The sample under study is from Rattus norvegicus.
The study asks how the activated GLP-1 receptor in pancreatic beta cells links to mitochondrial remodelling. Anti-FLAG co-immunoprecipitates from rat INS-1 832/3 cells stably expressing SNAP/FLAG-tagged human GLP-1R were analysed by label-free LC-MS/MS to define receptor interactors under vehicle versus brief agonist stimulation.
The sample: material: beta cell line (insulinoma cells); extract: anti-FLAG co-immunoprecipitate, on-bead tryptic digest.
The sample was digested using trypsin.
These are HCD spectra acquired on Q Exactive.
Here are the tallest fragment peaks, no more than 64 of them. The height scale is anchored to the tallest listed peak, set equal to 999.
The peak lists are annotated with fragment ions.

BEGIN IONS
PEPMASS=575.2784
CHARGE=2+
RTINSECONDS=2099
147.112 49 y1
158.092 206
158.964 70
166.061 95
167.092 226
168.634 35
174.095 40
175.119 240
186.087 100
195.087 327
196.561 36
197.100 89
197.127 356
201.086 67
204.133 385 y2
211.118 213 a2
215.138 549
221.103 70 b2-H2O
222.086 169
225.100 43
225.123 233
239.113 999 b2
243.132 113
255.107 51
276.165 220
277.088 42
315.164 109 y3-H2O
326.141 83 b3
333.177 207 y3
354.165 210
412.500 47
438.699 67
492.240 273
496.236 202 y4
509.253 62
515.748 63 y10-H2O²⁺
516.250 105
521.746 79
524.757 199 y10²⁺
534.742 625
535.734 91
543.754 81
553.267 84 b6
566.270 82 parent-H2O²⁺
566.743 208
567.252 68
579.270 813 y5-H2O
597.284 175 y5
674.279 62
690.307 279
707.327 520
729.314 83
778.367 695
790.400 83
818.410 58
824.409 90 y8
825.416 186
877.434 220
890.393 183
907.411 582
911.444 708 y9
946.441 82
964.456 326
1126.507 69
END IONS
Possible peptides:
1. THSGGITYEGK, very high, 99%
Modified residues: none | Chemical formula: C49H76N14O18 | Calculated mass: 1148.5462 Da | Error: -3.4 ppm | Intensity explained: 34% | Cleavages seen: 8 of 10 | Protein: Paternally-expressed gene 3 protein (Peg3, A0A8I5Y6D0) | Measured neutral mass: 1148.542 Da | Stretches of unproven order: G4-I6